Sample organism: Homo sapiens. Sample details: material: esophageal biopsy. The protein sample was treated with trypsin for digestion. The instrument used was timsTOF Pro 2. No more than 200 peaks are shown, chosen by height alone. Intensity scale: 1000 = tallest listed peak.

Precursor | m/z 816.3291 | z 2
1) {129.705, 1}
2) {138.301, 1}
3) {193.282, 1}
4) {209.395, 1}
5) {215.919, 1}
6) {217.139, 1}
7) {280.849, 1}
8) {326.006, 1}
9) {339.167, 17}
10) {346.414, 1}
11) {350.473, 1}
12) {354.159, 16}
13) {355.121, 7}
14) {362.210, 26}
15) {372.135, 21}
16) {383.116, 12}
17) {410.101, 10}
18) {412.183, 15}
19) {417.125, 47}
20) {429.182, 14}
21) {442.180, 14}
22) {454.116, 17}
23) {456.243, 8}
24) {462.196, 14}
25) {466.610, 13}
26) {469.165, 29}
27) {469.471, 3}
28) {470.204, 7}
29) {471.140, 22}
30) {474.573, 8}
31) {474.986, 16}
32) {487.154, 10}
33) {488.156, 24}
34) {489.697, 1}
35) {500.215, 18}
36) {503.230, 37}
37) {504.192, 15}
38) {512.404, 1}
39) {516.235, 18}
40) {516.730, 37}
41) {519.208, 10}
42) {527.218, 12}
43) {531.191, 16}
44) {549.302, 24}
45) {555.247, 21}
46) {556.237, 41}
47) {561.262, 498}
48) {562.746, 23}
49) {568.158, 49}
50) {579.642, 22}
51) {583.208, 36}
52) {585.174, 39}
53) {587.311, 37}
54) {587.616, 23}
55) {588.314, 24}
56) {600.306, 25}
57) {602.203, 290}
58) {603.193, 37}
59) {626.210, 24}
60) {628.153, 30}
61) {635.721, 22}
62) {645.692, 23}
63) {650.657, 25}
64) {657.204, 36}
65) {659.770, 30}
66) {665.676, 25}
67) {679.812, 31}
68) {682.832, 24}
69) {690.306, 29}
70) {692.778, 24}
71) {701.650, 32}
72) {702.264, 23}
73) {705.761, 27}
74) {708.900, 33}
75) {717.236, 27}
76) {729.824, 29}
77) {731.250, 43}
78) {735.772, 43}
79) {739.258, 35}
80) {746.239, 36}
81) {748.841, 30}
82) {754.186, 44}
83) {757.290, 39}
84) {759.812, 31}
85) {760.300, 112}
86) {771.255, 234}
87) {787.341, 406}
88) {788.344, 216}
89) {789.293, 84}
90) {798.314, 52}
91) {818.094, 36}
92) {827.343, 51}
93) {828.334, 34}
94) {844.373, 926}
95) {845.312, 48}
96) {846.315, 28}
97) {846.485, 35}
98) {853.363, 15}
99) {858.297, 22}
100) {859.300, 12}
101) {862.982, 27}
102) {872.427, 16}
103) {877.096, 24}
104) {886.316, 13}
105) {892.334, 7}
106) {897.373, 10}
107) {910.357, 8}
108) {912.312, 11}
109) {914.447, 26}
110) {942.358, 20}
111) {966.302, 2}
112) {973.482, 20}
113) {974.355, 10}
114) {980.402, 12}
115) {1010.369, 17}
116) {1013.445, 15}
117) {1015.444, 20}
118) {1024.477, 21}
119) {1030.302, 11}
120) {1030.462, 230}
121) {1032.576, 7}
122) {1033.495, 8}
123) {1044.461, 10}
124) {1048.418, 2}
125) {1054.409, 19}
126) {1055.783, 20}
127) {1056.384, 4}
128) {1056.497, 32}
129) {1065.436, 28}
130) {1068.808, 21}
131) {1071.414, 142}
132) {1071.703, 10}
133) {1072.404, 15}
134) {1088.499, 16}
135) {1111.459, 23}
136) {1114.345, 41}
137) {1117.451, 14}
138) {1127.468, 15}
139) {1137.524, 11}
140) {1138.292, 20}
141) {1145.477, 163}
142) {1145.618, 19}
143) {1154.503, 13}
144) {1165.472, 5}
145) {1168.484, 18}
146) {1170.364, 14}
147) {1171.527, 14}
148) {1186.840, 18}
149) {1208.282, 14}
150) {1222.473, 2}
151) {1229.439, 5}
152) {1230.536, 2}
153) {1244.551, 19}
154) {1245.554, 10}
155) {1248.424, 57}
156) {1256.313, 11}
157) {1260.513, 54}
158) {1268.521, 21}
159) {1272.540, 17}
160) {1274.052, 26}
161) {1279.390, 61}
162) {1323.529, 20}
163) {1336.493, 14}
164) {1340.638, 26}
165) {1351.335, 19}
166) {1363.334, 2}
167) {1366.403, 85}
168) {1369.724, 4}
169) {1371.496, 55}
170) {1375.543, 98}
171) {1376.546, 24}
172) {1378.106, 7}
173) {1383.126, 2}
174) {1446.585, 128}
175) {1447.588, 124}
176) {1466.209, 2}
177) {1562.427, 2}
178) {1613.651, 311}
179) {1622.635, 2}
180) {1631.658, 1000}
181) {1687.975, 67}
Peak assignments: precursor (1631.658); y8 (844.373); y5 (561.262); b6 (602.203); b7-NH3 (771.255); y9 (1030.462); y10 (1145.477); b10 (1071.414); y13 (1446.585); y13 iso1 (1447.588); y12 (1375.543); y11 (1260.513); y8-NH3 (827.343); b8 (845.312); int(ADDD) (417.125); b6-NH3 (585.174); b5-H2O (469.165); y6 (690.306); b8 iso1 (846.315); y12 iso1 (1376.546); b9 (942.358); y10-H2O (1127.468); y9-NH3 (1013.445); b4-NH3 (355.121); int(WGPE) (470.204)
Peptide call: NAADDDWGPEPSDSR
Certainty: high, 99%
Chemical formula: C66H94N20O29; Bond coverage: 9 of 14; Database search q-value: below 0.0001; Taxon: Homo sapiens; Residues the ladder does not order: N1-A2, P11-R15